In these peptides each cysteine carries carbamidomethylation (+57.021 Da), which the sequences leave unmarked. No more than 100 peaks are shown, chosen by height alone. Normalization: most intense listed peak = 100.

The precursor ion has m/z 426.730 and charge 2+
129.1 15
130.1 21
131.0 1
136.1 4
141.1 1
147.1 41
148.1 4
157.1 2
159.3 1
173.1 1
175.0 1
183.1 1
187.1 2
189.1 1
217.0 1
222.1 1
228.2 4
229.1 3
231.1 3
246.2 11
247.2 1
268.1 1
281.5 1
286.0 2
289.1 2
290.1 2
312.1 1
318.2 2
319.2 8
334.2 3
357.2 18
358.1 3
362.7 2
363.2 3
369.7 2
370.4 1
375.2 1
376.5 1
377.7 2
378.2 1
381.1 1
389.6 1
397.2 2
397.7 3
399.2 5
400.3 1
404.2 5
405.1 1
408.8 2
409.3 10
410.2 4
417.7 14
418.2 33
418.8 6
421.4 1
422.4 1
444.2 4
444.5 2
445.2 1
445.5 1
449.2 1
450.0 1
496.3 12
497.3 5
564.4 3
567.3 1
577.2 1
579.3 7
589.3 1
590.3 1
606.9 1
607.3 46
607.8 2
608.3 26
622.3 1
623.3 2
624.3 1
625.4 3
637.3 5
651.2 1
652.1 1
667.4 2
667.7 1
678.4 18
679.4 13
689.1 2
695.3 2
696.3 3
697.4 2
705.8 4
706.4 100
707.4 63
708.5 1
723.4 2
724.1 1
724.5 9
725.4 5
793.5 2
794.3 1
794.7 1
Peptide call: RAESYVK, probability 0.99
Modified residues: none; Cleavages seen: 6 of 6; Protein: 60S ribosomal protein L7 (AB1Y20_013660, A0AB34IG56); Protein positions: 43-49; Species: Prymnesium parvum; Precursor neutral mass: 851.445 Da; Order taken from the database: none
What each peak is:
a1 or y1-H2O: 129.1
y1-NH3: 130.1
immonium Y: 136.1
y1: 147.1
y2: 246.2
b3: 357.2
b3 iso1: 358.1
y3: 409.3
parent-H2O++: 418.2
b4: 444.2
y4: 496.3
y4 iso1: 497.3
a5: 579.3
b5: 607.3
y5: 625.4
a6 or y6-H2O: 678.4
y6: 696.3
b6: 706.4

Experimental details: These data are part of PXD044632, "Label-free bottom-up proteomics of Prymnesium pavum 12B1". Species sampled: Prymnesium parvum. Experimental condition: strain: 12B1; material: lyophilized cell pellet; extract: tryptic peptides (urea/SDS lysate). Proteins were subjected to digestion with trypsin. The instrument in this experiment was Orbitrap Fusion; ions were fragmented by CID. Fragment masses are of low resolution, good to about 0.5 m/z.